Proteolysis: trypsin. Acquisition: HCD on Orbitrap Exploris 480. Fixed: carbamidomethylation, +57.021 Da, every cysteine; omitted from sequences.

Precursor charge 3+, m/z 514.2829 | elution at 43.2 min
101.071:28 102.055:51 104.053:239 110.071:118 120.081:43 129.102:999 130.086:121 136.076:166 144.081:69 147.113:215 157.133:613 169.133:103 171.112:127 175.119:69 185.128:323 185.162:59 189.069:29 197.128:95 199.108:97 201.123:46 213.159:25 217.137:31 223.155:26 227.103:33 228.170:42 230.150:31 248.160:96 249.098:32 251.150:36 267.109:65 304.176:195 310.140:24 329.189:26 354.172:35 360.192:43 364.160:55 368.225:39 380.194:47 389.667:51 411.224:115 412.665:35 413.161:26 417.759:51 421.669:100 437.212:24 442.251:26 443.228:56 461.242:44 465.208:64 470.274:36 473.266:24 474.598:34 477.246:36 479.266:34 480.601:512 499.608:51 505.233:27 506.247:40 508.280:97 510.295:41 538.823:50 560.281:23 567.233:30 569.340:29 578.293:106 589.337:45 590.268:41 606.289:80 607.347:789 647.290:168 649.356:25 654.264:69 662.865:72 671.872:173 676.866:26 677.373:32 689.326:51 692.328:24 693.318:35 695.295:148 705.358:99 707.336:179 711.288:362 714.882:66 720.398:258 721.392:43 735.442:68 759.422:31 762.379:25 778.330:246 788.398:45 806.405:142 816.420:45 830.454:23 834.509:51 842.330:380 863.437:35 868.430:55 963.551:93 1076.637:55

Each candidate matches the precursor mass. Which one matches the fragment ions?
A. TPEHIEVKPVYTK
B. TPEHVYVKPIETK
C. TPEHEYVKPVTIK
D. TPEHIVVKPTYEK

The answer is A, TPEHIEVKPVYTK.

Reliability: 99%
Labelled peaks: y1 = 147.113, y2 = 248.160, y3 = 411.224, y4 = 510.295, y5 = 607.347, y5^2+ = 304.176, y6 = 735.442, y6^2+ = 368.225, y7 = 834.509, y7^2+ = 417.759, y8 = 963.551, y9 = 1076.637, y9^2+ = 538.823, y11^2+ = 671.872, y12^2+ = 720.398, y12^3+ = 480.601, b2 = 199.108, b4 = 465.208, b5 = 578.293, b6 = 707.336, b6^2+ = 354.172, b7 = 806.405, y1-H2O = 129.102, y1-NH3 = 130.086, y2-H2O = 230.150, y5-H2O = 589.337, y11-H2O^2+ = 662.865, b3-H2O = 310.140, b5-H2O = 560.281, b6-H2O = 689.326, b7-H2O = 788.398, a2 = 171.112, a4 = 437.212, parent-H2O^3+ = 508.280, internal PVY = 360.192, internal PEH = 364.160, internal EHI = 380.194, internal PVYT = 461.242, internal PEHI = 477.246, internal PEHIE = 606.289, internal PEHIEV = 705.358, imm(E) = 102.055, imm(H) = 110.071, imm(Y) = 136.076